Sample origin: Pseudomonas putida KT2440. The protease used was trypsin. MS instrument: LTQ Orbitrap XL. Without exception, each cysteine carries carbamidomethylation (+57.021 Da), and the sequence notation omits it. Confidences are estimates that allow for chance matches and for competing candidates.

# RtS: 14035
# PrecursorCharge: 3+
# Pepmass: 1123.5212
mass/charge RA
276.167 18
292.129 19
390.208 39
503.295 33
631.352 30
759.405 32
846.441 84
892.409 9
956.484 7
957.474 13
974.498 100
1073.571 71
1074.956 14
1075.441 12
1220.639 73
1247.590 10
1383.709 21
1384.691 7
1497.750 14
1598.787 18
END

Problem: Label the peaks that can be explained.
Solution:
mz,ion
276.167,y2 +TR
390.208,y3 +N
503.295,y4 +L
631.352,y5 +Q
759.405,y6 +Q
846.441,y7 +S
974.498,y8 +Q
1073.571,y9 +V
1220.639,y10 +F
1383.709,y11 +Y
1497.750,y12 +N
1598.787,y13 +T
292.129,b2 +YQ
892.409,b8
1247.590,b12
956.484,y8-H2O
957.474,y8-NH3

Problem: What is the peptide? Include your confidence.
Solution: YQGTVDLDGANLSECFTNYFVQSQQLNTR 99%